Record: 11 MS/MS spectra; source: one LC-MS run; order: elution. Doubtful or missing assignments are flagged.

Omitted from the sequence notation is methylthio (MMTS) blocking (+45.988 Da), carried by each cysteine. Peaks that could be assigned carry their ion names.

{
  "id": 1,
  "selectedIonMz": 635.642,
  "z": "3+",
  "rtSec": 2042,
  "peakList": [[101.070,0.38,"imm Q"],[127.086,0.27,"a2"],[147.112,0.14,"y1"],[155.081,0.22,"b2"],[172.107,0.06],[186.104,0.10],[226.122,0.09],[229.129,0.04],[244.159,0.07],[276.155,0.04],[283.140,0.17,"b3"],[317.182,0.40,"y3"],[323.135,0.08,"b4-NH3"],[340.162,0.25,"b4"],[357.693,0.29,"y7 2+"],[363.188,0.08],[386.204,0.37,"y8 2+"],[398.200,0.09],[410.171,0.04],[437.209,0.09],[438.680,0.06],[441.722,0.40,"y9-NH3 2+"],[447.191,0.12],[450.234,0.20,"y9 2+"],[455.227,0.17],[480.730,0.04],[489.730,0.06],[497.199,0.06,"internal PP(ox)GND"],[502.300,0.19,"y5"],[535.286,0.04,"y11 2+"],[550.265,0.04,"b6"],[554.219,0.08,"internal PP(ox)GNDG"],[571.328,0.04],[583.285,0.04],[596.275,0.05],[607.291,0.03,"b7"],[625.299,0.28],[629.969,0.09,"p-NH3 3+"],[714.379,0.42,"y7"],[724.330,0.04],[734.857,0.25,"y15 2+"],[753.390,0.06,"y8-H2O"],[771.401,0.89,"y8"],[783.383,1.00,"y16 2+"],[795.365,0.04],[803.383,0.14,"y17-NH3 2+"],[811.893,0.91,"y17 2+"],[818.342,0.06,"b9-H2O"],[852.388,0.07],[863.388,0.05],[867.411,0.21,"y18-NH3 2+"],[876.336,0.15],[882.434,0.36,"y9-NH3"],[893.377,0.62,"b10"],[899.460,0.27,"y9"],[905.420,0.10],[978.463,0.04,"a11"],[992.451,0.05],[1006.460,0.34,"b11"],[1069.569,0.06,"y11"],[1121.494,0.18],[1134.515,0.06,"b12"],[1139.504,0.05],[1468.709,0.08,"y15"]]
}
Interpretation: GPQGPP(ox)GNDGIQGPDGKP(ox)GK
Estimated confidence: moderate
Measured neutral mass: 1903.904 Da

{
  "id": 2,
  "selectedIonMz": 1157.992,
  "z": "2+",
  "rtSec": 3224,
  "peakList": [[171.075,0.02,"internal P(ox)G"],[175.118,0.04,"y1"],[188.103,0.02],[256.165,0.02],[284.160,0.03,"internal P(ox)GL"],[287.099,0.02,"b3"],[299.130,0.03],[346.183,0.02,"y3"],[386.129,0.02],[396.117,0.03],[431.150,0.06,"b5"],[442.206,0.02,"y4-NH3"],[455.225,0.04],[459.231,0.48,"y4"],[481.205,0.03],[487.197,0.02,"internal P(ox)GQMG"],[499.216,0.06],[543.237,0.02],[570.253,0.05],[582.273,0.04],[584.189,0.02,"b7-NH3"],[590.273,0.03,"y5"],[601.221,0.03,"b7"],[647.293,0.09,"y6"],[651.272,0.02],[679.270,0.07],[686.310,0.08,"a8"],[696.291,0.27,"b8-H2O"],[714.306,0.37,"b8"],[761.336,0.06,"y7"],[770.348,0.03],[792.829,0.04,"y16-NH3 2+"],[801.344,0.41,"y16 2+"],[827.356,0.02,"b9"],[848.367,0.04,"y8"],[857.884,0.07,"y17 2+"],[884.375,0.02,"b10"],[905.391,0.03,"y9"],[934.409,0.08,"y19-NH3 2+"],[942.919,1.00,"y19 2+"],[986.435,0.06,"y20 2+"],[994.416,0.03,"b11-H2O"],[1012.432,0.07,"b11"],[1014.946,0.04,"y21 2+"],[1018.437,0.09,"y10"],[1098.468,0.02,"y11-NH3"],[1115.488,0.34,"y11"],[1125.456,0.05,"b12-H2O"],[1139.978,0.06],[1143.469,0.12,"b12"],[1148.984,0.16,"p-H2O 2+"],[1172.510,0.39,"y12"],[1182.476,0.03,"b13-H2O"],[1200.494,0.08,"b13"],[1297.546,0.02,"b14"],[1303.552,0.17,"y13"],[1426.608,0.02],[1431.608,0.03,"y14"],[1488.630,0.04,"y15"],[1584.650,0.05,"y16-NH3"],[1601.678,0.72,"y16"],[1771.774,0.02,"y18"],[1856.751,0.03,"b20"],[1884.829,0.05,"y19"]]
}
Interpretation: GNDGSP(ox)GLP(ox)GQMGPP(ox)GSNGMP(ox)GNR
Estimated confidence: high
Modifications: oxidation on P6, oxidation on P9, oxidation on P15 and oxidation on P21
Chemical formula: C90H143N31O37S2
Monoisotopic mass: 2313.9703 Da
Share of listed intensity explained: 91%
Protein: Col_cuticle_N domain-containing protein (HPBE_LOCUS7894, A0A183FL14)
Measured neutral mass: 2313.969 Da

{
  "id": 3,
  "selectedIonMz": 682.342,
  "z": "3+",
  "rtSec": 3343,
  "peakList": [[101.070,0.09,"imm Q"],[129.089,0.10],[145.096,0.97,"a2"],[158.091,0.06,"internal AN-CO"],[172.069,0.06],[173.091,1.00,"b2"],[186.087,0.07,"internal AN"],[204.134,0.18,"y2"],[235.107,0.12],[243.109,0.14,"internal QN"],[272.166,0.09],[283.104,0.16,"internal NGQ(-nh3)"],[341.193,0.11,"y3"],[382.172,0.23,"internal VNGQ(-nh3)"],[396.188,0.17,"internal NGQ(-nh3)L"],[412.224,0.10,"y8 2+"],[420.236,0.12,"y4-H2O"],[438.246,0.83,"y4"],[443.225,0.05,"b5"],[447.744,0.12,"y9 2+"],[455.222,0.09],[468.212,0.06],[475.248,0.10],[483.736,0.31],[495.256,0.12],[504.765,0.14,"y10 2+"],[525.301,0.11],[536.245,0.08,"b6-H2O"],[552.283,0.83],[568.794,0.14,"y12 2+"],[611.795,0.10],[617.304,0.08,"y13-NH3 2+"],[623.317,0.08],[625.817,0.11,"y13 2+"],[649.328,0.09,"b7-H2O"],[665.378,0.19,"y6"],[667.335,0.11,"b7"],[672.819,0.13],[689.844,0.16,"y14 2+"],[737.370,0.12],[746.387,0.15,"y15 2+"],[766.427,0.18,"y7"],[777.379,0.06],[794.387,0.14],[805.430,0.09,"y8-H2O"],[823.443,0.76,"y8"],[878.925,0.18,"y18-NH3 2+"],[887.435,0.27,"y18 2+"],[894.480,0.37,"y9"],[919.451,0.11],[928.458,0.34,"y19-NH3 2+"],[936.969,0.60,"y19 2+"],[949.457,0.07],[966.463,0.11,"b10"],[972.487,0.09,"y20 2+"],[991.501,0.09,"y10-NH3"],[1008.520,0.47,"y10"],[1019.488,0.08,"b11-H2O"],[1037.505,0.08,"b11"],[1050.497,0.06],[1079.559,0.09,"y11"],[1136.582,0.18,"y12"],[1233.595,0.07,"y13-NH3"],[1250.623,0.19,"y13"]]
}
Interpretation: TAVNGQ(-nh3)LQNGANAGTNLPHGK
Estimated confidence: low
Close rivals: TAVN(-nh3)GQLQNGANAGTNLPHGK (very low)
Localization is not certain.
Measured neutral mass: 2044.004 Da

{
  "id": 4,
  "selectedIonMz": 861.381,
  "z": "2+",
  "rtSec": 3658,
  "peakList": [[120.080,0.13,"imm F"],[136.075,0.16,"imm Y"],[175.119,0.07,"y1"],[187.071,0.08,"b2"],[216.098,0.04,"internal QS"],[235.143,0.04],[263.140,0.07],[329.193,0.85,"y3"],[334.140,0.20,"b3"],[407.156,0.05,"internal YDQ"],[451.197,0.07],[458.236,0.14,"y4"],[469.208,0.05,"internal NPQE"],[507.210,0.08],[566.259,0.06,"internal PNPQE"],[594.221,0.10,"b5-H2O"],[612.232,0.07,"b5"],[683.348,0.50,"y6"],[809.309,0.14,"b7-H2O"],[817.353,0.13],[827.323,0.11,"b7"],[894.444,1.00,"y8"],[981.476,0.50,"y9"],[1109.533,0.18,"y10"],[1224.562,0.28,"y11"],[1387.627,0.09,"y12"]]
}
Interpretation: EGFYDQSPNPQEPGR via the M+1 peak
Estimated confidence: very high
Modifications: none
Chemical formula: C74H105N21O27
Monoisotopic mass: 1719.7489 Da
Share of listed intensity explained: 93%
Protein: VWFA domain-containing protein (HPBE_LOCUS5306, A0A3P8AHZ4)
Measured neutral mass: 1720.747 Da (M+1 peak)

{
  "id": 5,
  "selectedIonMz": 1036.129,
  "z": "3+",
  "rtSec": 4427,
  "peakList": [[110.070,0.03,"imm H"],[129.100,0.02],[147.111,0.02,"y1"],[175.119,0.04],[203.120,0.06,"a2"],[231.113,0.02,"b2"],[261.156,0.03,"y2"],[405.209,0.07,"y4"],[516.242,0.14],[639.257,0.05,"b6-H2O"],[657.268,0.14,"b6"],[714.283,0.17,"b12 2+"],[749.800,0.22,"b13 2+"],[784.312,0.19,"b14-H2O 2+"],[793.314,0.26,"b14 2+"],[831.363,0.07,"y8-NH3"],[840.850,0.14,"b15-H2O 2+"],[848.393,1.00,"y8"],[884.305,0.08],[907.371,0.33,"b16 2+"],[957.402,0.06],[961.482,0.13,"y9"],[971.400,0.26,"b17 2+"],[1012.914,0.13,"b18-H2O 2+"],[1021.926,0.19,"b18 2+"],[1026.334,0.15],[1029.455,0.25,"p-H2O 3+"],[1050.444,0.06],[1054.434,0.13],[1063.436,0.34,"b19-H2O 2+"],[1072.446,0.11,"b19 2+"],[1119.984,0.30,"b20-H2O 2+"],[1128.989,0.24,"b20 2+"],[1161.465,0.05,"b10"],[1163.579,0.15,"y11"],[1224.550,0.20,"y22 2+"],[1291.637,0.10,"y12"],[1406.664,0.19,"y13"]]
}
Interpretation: MVDSSHPEYDHEASIDQTTIPSQMGSNK via the M+2 peak
Estimated confidence: very high
Modifications: none
Chemical formula: C128H198N36O50S2
Monoisotopic mass: 3103.3499 Da
Share of listed intensity explained: 89%
Measured neutral mass: 3105.365 Da (M+2 peak)

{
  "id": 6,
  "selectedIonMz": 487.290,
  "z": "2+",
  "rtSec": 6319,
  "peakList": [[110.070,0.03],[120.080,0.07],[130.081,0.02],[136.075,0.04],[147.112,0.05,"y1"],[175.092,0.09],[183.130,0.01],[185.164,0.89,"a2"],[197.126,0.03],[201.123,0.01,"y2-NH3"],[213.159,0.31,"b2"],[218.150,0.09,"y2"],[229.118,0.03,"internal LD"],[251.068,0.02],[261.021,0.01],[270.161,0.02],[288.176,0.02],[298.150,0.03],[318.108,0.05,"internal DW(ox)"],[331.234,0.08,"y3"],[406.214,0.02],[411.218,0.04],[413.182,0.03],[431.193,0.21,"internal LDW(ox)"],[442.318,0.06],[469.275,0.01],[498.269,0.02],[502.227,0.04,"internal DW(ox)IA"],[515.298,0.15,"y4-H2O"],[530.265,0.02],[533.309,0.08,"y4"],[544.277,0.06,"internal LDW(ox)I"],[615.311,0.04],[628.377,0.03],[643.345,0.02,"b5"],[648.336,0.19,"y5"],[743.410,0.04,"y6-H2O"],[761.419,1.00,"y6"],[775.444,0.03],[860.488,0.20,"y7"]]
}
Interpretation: LVLDW(ox)IAK
Estimated confidence: high
Modifications: oxidation on W5
Chemical formula: C47H76N10O12
Monoisotopic mass: 972.5644 Da
Share of listed intensity explained: 83%
Protein: DUF148 domain-containing protein (HPBE_LOCUS24191, A0A183GNC2)
Measured neutral mass: 972.565 Da

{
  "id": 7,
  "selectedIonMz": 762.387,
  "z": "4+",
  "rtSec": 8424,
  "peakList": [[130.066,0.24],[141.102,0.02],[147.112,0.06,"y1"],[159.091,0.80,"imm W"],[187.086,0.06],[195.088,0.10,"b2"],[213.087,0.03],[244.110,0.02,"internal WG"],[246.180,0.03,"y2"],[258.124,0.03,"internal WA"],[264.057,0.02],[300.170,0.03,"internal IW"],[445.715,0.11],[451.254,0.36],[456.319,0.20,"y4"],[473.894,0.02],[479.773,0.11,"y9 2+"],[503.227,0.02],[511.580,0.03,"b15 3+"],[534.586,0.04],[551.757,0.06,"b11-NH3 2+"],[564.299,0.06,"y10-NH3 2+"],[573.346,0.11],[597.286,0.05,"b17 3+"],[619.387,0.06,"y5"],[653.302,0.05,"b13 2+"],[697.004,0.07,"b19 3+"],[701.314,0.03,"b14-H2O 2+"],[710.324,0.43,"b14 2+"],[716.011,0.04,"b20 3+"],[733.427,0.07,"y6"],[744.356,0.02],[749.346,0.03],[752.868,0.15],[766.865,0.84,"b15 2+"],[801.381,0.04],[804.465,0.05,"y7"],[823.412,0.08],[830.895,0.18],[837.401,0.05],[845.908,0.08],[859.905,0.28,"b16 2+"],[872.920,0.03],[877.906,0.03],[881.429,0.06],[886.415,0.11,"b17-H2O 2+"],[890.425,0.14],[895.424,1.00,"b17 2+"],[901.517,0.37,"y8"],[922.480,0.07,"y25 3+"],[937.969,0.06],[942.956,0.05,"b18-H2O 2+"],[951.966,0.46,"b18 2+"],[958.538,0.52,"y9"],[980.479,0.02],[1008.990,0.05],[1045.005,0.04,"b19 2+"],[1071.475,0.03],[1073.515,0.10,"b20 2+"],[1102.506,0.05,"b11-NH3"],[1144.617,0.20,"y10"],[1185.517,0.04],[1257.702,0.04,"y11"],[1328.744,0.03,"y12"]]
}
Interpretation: GHSNNADRPGLGENIWALWGPANYPLVK
Estimated confidence: very high
Modifications: none
Chemical formula: C138H204N40O39
Monoisotopic mass: 3045.5209 Da
Share of listed intensity explained: 76%
Protein: Venom allergen/ancylostoma secreted protein-like 3 isoform 1 (G4XWX0)
Measured neutral mass: 3045.519 Da
Specificity: one end was not made by the enzyme

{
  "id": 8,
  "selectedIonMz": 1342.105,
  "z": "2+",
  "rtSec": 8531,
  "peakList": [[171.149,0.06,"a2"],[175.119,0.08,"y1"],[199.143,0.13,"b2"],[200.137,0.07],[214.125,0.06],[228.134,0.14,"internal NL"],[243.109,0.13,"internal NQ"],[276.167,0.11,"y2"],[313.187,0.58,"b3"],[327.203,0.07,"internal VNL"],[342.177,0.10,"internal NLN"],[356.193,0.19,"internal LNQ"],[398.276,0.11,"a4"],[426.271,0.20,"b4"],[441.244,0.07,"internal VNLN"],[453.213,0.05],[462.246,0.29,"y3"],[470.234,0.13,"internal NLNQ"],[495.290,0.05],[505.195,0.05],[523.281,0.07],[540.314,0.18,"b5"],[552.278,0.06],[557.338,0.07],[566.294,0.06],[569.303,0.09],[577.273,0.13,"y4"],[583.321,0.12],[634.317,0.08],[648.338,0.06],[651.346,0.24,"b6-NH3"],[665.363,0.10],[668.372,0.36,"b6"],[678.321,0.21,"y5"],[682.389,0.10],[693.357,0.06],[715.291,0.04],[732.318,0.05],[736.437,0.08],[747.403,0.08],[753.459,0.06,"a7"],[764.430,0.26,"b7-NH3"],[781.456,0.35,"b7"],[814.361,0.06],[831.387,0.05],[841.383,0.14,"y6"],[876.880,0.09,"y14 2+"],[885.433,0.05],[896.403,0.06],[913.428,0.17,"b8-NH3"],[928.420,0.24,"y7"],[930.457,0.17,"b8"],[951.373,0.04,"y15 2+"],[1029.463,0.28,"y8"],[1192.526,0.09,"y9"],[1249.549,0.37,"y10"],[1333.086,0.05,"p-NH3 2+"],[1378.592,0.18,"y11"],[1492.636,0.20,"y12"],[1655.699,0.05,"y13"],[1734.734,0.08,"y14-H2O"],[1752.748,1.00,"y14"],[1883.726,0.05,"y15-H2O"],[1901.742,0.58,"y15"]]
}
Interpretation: VVNLNQLCPYNEGYTSYTDWTR via the M+1 peak
Estimated confidence: very high
Modifications: only the fixed ones
Chemical formula: C118H172N30O38S2
Monoisotopic mass: 2681.1890 Da
Share of listed intensity explained: 83%
Protein: SCP domain-containing protein (HPBE_LOCUS2941, A0A183F9U8)
Measured neutral mass: 2682.195 Da (M+1 peak)

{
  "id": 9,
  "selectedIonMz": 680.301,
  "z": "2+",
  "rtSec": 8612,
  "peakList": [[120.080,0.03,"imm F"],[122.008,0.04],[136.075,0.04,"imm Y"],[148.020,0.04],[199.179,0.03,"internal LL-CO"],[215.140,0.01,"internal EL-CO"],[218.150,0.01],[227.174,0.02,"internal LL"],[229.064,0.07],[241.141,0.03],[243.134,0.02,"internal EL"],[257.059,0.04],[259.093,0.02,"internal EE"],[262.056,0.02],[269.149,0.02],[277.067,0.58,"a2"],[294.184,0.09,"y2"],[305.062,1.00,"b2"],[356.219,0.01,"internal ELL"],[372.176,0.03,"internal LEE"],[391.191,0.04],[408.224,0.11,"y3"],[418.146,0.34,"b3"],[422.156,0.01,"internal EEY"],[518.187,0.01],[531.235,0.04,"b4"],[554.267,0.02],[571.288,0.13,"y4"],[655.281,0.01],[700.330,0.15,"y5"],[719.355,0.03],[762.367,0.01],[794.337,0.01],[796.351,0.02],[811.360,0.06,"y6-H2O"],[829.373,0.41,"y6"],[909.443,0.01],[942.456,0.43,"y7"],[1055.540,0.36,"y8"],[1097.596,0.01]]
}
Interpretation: (+26)-CELLEEYNFK
Estimated confidence: high
Modifications: an acetaldehyde adduct on the N-terminus
Monoisotopic mass: 1358.5887 Da
Share of listed intensity explained: 90%
Protein: Novel secreted protein 16 (nsp-16, G3C8V7)
Measured neutral mass: 1358.587 Da

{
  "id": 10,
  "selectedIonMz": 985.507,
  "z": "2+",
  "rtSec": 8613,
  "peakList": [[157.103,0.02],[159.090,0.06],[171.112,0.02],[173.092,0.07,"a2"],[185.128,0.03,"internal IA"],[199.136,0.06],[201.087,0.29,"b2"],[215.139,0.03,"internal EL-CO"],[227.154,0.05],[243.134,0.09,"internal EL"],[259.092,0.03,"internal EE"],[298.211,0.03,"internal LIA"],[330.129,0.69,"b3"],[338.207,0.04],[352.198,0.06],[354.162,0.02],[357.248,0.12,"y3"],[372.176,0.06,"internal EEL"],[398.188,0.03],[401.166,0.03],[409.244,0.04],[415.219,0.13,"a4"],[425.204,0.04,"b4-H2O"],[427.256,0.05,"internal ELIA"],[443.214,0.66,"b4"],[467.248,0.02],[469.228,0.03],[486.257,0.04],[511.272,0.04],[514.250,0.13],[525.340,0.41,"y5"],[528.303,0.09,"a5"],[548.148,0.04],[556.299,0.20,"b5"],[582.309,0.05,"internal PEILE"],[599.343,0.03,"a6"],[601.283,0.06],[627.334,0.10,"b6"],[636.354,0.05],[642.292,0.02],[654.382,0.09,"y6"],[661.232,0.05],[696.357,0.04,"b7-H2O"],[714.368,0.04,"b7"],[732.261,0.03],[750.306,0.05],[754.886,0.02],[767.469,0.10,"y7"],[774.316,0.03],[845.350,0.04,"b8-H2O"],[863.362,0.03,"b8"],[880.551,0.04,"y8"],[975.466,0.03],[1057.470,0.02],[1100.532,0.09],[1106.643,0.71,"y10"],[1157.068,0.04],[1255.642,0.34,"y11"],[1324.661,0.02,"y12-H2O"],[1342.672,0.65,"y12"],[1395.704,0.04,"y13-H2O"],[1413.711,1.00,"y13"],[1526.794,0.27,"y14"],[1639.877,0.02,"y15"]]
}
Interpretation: AEELIASCPEILEPAPLK via the M+1 peak
Estimated confidence: very high
Modifications: only the fixed ones
Chemical formula: C87H145N19O28S2
Monoisotopic mass: 1967.9948 Da
Share of listed intensity explained: 84%
Protein: SCP domain-containing protein (HPBE_LOCUS10934, A0A3P7Z9I3)
Measured neutral mass: 1968.999 Da (M+1 peak)

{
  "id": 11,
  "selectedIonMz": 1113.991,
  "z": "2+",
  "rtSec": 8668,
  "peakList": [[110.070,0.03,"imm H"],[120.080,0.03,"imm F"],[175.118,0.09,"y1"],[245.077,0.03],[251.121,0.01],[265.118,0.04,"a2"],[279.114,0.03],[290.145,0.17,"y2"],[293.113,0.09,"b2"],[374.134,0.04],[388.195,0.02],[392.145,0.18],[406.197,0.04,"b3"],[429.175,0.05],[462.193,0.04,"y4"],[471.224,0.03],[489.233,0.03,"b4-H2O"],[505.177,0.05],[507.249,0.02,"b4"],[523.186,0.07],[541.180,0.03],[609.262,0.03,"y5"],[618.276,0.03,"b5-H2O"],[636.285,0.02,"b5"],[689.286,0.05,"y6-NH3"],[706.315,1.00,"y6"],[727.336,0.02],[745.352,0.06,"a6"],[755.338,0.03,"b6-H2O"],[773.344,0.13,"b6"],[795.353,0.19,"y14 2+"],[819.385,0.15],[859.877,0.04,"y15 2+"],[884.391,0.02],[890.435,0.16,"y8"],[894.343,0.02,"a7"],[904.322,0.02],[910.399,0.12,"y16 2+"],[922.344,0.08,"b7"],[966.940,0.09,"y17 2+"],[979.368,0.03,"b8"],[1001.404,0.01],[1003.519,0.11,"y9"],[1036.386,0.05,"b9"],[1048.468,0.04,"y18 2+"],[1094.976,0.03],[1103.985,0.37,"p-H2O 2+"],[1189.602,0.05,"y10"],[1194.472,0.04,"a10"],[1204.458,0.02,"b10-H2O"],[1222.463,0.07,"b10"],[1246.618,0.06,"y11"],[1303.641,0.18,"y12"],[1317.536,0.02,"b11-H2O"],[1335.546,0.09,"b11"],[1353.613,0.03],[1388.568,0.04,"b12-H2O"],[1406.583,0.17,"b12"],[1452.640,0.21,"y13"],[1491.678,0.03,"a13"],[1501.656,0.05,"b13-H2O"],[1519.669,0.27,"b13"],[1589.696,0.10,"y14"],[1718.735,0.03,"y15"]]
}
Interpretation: EYLTEHCGGWLAIPFGDDR via the M+2 peak
Estimated confidence: very high
Modifications: only the fixed ones
Chemical formula: C99H141N25O30S2
Monoisotopic mass: 2223.9718 Da
Share of listed intensity explained: 85%
Protein: Thioredoxin domain-containing protein (HPBE_LOCUS18691, A0A183G9Q9)
Measured neutral mass: 2225.967 Da (M+2 peak)

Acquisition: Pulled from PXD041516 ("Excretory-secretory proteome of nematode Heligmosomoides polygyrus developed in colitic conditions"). Taxon: Heligmosomoides polygyrus bakeri. The sample: material: excretory-secretory products; time: L4 stage (6 days post infection). The peptides come from proteins digested with trypsin. These spectra were measured on LTQ Orbitrap Elite.